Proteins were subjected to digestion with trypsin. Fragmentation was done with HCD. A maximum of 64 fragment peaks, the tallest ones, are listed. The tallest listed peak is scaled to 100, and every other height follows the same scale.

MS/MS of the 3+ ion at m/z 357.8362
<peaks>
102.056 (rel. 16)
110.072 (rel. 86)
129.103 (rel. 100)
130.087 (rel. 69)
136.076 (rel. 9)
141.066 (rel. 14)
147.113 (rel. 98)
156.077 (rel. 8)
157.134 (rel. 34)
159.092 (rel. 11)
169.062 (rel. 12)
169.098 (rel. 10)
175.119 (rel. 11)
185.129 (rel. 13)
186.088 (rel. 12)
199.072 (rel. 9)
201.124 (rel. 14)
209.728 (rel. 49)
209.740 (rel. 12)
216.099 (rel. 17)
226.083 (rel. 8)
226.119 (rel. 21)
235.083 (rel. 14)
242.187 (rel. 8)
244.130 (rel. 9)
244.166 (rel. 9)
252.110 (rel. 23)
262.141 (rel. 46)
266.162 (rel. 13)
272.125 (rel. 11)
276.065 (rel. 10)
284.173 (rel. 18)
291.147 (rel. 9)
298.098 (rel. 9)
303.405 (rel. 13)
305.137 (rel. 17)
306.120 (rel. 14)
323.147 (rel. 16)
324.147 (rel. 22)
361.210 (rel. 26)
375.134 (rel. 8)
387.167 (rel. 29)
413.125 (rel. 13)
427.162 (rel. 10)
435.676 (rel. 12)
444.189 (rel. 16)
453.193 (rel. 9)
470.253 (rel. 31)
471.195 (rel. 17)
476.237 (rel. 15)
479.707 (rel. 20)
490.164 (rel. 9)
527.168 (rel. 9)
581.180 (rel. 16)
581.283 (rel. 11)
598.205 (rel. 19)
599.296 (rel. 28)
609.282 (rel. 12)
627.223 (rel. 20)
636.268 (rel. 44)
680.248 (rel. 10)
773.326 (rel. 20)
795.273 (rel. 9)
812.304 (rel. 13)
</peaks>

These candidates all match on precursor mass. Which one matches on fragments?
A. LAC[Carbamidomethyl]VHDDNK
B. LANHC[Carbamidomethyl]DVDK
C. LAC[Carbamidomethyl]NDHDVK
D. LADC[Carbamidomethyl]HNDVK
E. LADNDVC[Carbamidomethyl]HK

Option: B; peptide: LANHC[Carbamidomethyl]DVDK. Count of matched b and y ions: 6 for A, 10 for B, 5 for C, 5 for D and 5 for E.

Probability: 0.99
Fragment assignments: y1 (147.113); y2 (262.141); y3 (361.210); y4 (476.237); y5 (636.268); y6 (773.326); y6++ (387.167); y7++ (444.189); y8++ (479.707); b2 (185.129); y1-H2O (129.103); y1-NH3 (130.087); y2-H2O (244.130); y7-NH3++ (435.676); y8-NH3++ (471.195); a2 (157.134); int(AN) (186.088); int(NH) (252.110); int(C[Carbamidomethyl]D) (276.065); int(HC[Carbamidomethyl]) (298.098); int(ANH) (323.147); int(C[Carbamidomethyl]DV) (375.134); int(HC[Carbamidomethyl]D) (413.125); int(C[Carbamidomethyl]DVD) (490.164); int(NHC[Carbamidomethyl]D) (527.168); H immonium (110.072)